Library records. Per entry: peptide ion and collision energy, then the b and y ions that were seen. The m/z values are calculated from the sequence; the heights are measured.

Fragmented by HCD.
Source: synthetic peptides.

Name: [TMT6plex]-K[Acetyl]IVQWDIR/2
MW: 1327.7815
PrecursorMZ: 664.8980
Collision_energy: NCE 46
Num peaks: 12
175.119 58 y1
288.203 100 y2
400.276 67 b1
403.230 2 y3
513.360 33 b2
589.309 1 y4
612.428 16 b3
717.368 1 y5
740.487 8 b4
816.436 2 y6
929.520 2 y7
1041.593 1 b6

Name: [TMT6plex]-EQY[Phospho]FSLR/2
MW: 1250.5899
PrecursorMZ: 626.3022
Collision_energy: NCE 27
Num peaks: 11
175.119 100 y1
288.203 24 y2
359.213 36 b1
375.235 10 y3
487.271 14 b2
730.301 10 b3
765.333 6 y5
877.369 20 b4
893.392 14 y6
964.401 23 b5
1077.486 31 b6

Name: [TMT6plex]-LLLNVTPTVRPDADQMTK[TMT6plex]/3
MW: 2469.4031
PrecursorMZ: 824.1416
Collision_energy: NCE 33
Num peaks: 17
343.254 60 b1
376.276 20 y1
456.338 40 b2
569.422 20 b3
668.929 20 b10^2
683.465 40 b4
736.422 60 y4
774.969 80 b12^2
794.422 20 y12^2
844.946 40 y13^2
868.001 100 b14^2
883.581 20 b6
922.487 40 y6
951.501 40 y15^2
1008.043 40 y16^2
1064.585 60 y17^2
1134.566 20 y8

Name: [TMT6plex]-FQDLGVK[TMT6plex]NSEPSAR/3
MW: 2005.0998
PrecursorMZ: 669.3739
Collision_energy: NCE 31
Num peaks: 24
175.119 22 y1
246.156 2 y2
377.239 9 b1
430.241 65 y4
505.297 6 b2
559.312 7 y8^2
608.846 4 y9^2
620.324 63 b3
623.882 13 b7^2
637.357 11 y10^2
646.315 4 y6
680.903 9 b8^2
693.899 93 y11^2
724.419 9 b9^2
733.408 6 b4
751.412 7 y12^2
760.358 6 y7
788.940 100 b10^2
790.430 9 b5
815.442 17 y13^2
880.983 11 b12^2
889.498 19 b6
916.501 22 b13^2
1117.616 2 y8

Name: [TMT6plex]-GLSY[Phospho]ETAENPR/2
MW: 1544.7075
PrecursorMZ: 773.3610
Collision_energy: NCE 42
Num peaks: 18
175.119 53 y1
272.172 100 y2
287.192 59 b1
386.215 54 y3
400.276 41 b2
487.308 38 b3
515.257 13 y4
586.294 15 y5
687.342 26 y6
730.337 21 b4
816.385 6 y7
859.380 29 b5
960.428 15 b6
1031.465 10 b7
1059.414 3 y8
1146.446 6 y9
1160.507 11 b8
1274.550 9 b9

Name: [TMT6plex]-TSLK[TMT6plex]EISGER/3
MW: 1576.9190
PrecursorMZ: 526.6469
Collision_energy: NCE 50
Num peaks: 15
175.119 100 y1
304.162 4 y2
331.218 21 b1
361.183 12 y3
418.250 42 b2
444.800 24 b4^2
448.215 19 y4
509.321 27 b5^2
524.303 2 y7^2
531.334 22 b3
561.299 27 y5
565.863 3 b6^2
609.379 2 b7^2
690.342 10 y6
1017.634 1 b5

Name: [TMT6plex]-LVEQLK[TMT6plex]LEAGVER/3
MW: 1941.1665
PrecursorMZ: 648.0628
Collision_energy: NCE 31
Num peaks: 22
175.119 100 y1
343.254 49 b1
442.323 25 b2
460.251 8 y4
531.289 55 y5
565.840 17 y8^2
571.365 26 b3
585.387 47 b6^2
622.382 11 y9^2
641.929 35 b7^2
660.331 17 y6
686.411 51 y10^2
699.424 17 b4
706.450 90 b8^2
741.968 24 b9^2
750.933 28 y11^2
770.479 47 b10^2
773.415 21 y7
800.467 58 y12^2
812.508 18 b5
820.013 55 b11^2
884.535 91 b12^2

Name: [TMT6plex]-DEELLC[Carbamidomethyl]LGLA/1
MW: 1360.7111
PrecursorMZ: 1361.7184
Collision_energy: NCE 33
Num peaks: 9
345.197 25 b1
474.240 20 b2
603.282 91 b3
716.366 100 b4
829.450 79 b5
989.481 63 b6
1102.565 22 b7
1159.587 36 b8
1272.671 9 b9

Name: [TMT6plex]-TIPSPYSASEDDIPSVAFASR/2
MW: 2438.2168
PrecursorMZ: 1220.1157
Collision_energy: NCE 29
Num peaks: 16
331.218 47 b1
444.302 100 b2
551.294 7 y5
628.387 20 b4
834.447 33 y8
947.531 47 y9
998.468 7 y19^2
1062.558 20 y10
1177.585 7 y11
1377.674 7 b11
1393.659 7 y13
1492.700 27 b12
1551.729 7 y15
1605.785 13 b13
1811.845 7 y17
1995.929 27 y19

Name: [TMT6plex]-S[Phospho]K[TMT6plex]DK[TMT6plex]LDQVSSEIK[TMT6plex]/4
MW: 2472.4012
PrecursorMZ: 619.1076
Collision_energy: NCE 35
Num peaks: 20
245.184 6 y2^2
376.276 100 y1
377.717 3 b2^2
397.169 4 b1
409.575 5 b4^3
435.230 17 b3^2
447.270 7 b5^3
485.612 98 b6^3
489.360 58 y2
528.298 30 b7^3
561.321 25 b8^3
618.402 49 y3
624.356 6 y9^2
662.357 9 b11^3
693.087 8 y12^3
705.434 36 y4
727.915 4 b6^2
792.466 52 y5
802.985 10 y10^2
1019.593 20 y7